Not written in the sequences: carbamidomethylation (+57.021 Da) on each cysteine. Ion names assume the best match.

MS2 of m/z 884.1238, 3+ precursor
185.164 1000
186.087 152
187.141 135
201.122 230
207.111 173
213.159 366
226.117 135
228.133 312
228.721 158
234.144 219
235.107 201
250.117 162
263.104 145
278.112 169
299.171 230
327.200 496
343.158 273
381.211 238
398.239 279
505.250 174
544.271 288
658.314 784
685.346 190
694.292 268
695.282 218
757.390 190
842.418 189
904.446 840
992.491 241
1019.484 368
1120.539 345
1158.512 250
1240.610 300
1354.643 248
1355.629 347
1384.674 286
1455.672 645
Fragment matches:
234.144 → y2
381.211 → y3
544.271 → y4
658.314 → y5
757.390 → y6
904.446 → y7
1019.484 → y8
1120.539 → y9
1354.643 → y11
1455.672 → y12
213.159 → b2
327.200 → b3
398.239 → b4
185.164 → a2
186.087 → int NA
201.122 → int VT
207.111 → int SF-CO
228.133 → int LN
235.107 → int SF
250.117 → int NY-CO
278.112 → int NY
299.171 → int LNA
343.158 → int LND
Top hit: VLNALNDLDKVTSFTDFVNYFSK
ID confidence: 90%
Runners-up: none
Modifications: none
Calculated mass: 2649.3326 Da
Matched intensity: 73%
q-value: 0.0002
Organism: Mytilus edulis
Neutral mass: 2649.350 Da

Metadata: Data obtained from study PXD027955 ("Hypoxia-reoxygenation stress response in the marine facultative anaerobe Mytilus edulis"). Species sampled: Mytilus edulis. Sample conditions: material: digestive gland mitochondria; extract: phosphoprotein enrichment; treatment: normoxic control. The peptides come from proteins digested with trypsin. Mass spectrometer: Q Exactive.